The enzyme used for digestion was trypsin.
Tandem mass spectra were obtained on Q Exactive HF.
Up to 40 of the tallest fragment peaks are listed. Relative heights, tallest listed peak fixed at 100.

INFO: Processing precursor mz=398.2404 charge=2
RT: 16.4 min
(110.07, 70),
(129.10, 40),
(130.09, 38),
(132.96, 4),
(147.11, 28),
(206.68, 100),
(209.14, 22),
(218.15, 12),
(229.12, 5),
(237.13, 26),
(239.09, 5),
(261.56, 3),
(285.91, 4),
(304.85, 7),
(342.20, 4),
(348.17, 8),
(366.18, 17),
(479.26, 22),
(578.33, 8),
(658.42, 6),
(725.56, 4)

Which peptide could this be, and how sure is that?
HVELVAK 0.99

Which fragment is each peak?
110.07 is Imm-H, 129.10 is y1-H2O, 130.09 is y1-NH3, 147.11 is y1, 209.14 is a2, 218.15 is y2, 229.12 is internal VE, 237.13 is b2, 342.20 is internal VEL, 348.17 is b3-H2O, 366.18 is b3, 479.26 is b4, 578.33 is b5, 658.42 is y6